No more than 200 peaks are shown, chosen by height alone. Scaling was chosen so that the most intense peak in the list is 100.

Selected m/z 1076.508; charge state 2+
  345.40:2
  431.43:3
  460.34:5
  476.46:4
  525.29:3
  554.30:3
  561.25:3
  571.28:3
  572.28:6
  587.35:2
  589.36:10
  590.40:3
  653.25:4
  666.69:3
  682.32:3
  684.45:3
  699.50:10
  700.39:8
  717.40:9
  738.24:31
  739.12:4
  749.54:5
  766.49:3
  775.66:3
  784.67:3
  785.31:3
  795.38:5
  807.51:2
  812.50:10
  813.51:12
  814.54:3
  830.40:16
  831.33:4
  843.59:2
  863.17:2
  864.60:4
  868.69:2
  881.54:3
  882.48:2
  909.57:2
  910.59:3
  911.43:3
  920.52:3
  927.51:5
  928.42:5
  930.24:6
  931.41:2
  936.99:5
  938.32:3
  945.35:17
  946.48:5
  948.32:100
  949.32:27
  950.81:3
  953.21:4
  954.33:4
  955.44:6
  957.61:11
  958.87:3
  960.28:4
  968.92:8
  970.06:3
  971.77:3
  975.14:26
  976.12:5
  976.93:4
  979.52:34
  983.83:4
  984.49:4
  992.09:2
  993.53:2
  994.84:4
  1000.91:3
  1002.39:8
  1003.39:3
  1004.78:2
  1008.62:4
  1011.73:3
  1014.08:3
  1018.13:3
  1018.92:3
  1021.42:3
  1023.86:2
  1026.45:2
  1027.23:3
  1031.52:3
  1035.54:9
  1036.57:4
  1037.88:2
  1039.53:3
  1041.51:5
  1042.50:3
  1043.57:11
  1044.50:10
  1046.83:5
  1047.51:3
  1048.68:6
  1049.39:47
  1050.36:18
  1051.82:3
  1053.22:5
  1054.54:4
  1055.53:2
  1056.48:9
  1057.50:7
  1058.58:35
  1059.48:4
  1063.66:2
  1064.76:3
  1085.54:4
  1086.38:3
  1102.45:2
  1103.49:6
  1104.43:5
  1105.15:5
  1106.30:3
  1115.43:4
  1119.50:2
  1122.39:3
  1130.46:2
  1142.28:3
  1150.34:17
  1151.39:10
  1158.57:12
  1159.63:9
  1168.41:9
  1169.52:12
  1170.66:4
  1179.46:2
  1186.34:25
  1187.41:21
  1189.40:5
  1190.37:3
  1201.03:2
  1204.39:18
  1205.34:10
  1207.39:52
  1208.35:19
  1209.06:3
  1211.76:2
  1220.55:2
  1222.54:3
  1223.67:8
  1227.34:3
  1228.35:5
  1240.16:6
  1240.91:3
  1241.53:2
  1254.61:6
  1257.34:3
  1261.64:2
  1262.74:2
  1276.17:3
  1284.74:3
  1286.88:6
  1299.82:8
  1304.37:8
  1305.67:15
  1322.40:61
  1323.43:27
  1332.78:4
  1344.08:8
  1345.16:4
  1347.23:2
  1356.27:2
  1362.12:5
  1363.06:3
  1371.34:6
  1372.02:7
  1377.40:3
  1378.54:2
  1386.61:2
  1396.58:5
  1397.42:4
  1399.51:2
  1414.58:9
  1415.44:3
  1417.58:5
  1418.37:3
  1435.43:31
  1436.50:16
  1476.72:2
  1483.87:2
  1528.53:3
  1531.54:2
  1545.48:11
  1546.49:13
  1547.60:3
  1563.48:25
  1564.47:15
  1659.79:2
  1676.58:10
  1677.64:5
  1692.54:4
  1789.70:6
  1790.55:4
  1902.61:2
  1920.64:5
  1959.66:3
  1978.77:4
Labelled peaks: {"738.24": "y6", "948.32": "y8", "1049.39": "y9", "1150.34": "y10", "1207.39": "y11", "1322.40": "y12", "1435.43": "y13", "1676.58": "y15", "717.40": "b6", "830.40": "b7", "945.35": "b8", "1002.39": "b9", "1103.49": "b10", "1204.39": "b11", "1414.58": "b13", "1692.54": "b15", "1920.64": "b17", "1189.40": "y11-H2O", "1304.37": "y12-H2O", "1417.58": "y13-H2O", "1186.34": "b11-H2O", "1396.58": "b13-H2O", "589.36": "y5 or b5", "1545.48": "b14-H2O or y14-H2O", "1546.49": "b14-NH3 or y14-NH3", "1563.48": "y14 or b14", "739.12": "y6 13C", "831.33": "b7 13C", "946.48": "b8 13C", "949.32": "y8 13C", "1003.39": "b9 13C", "1050.36": "y9 13C", "1104.43": "b10 13C", "1151.39": "y10 13C", "1205.34": "b11 13C", "1208.35": "y11 13C", "1323.43": "y12 13C", "1415.44": "b13 13C", "1436.50": "y13 13C", "1677.64": "y15 13C"}
Interpretation: TNM(+15.99)LLQLDGTTPIC(+45.99)EDIGR
Confidence in the match: 0.99
Mods: oxidation on M3 and methylthio (MMTS) blocking on C14 | Molecular formula: C88H150N24O32S3 | Backbone bonds with an ion: 10 of 18 | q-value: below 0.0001 | Protein's organism: Bemisia tabaci | Observed mass: 2151.001 Da | Stretches of unproven order: T1-L4, L5-Q6, P12-I13, C14-E15, D16-I17, G18-R19

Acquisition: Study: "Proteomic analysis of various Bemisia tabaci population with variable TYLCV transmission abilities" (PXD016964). Material from Bemisia tabaci was analysed. Sample details: material: whole adult insects; medium: cotton seedlings. Enzyme: trypsin. Spectrometer: LTQ Orbitrap Velos. Fragments were measured at unit resolution, so match them within 0.5 m/z.